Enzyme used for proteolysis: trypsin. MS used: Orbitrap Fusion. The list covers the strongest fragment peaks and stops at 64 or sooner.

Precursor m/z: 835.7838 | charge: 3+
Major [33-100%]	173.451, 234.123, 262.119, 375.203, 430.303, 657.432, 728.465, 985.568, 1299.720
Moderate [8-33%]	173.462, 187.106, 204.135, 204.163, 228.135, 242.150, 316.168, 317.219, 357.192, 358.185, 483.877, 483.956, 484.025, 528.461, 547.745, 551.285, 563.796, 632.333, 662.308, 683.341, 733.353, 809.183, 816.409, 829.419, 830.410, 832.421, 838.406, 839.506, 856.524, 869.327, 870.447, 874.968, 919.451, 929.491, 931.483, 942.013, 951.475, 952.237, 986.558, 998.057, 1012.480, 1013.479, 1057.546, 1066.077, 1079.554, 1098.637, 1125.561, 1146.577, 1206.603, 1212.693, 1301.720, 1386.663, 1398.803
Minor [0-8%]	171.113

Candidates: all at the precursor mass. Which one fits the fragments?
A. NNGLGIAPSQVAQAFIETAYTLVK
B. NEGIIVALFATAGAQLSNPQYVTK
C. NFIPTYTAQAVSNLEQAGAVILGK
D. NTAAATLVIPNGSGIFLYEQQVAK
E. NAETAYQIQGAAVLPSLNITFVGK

C, namely NFIPTYTAQAVSNLEQAGAVILGK. b and y ions matched to peaks: 0 for A, 0 for B, 15 for C, 1 for D and 1 for E.

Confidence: almost certain
Fragment ions: 375.203 (b3), 234.123 (a2), 262.119 (b2), 985.568 (y10), 728.465 (y8), 657.432 (y7), 1299.720 (y13), 430.303 (y4), 204.135 (y2), 856.524 (y9), 1066.077 (y21++), 1398.803 (y14), 317.219 (y3), 1212.693 (y12), 1206.603 (b11), 1057.546 (y21-NH3++), 1098.637 (y11), 357.192 (b3-H2O), 228.135 (int. NL), 839.506 (y9-NH3), 187.106 (y2-NH3), 171.113 (int. AV)